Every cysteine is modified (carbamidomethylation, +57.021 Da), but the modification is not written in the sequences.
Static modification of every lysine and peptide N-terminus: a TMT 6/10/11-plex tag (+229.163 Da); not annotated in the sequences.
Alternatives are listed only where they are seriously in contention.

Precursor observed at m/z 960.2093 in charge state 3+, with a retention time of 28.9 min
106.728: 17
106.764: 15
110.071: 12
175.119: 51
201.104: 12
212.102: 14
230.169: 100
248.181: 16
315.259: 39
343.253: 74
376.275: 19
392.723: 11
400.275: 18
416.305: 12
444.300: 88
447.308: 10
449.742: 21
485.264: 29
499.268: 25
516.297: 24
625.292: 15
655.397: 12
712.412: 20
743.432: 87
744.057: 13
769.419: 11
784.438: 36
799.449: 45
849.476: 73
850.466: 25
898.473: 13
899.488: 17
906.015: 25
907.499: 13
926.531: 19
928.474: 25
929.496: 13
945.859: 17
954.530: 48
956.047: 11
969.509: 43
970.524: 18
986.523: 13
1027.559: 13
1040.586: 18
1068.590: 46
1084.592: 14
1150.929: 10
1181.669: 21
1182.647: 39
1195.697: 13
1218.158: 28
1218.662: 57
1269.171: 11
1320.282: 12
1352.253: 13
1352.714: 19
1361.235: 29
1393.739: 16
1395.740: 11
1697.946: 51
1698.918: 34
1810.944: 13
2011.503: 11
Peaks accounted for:
ion	m/z
y1	175.119
y4	516.297
y6	712.412
y7	799.449
y9	1027.559
y11^2+	743.432
y13	1697.946
y13^2+	849.476
y14^2+	906.015
y20^2+	1218.158
b1	343.253
b2	444.300
b4	655.397
b5	784.438
b6	898.473
b7	969.509
b8	1068.590
b9	1181.669
b11	1393.739
b13^2+	926.531
b15^2+	1040.586
y4-17	499.268
a1	315.259
a2	416.305
p-17^3+	954.530
internal PN	212.102
internal PNENAV	625.292
whole tag	230.169
y20^2+ isotope	1218.662
Top candidate: LTPNENAVLPDKTVESPVPMLR
Reliability: confident, 99%
Could also be: none
Modified residues: only the fixed ones; Formula: C122[13C]8H218N30[15N]2O38S; Calculated mass: 2877.6040 Da; From protein: 5'-3' exoribonuclease 2 (XRN2, Q5ZIP4); Protein positions: 721-742; Observed mass: 2877.606 Da; Order taken from the database: P3-N4, P10-D11, K12-T13, V14-E15, P17-V18, P19-L21

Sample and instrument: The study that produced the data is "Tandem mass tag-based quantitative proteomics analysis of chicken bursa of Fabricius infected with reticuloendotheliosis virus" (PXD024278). Sampled organism(s): Gallus gallus. The peptides result from digestion with trypsin. Instrument = Q Exactive Plus; fragmentation = HCD.